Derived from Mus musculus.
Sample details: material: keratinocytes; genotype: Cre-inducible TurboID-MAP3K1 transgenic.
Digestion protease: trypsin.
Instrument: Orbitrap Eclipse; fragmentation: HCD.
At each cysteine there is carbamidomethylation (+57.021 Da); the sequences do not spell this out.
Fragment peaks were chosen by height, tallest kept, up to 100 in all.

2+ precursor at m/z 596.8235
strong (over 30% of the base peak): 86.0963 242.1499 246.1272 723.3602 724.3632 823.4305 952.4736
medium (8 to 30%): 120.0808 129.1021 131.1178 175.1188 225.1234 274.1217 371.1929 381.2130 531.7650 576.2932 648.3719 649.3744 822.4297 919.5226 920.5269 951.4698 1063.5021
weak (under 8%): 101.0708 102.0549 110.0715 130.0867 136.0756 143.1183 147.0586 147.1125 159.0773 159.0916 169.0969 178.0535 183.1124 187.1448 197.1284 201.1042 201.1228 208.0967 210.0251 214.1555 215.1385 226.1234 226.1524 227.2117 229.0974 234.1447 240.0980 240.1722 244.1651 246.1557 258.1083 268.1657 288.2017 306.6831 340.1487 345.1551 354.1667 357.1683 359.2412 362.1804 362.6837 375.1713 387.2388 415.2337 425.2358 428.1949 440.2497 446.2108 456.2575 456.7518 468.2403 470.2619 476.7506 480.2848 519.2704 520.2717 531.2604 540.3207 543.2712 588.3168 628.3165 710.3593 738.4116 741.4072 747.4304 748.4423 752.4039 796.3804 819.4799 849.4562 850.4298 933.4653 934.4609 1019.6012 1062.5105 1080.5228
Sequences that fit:
- [Carbamyl]-MVTAVPAVFSK (moderate, 75%)
Ion assignments:
- 147.1125: y1
- 234.1447: y2
- 381.2130: y3
- 480.2848: y4
- 648.3719: y6
- 919.5226: y9
- 274.1217: b2
- 375.1713: b3
- 446.2108: b4
- 129.1021: y1-H2O
- 130.0867: y1-NH3
- 428.1949: b4-H2O
- 147.0586: a1
- 246.1272: a2
- 588.3168: precursor-NH3++
- 120.0808: imm F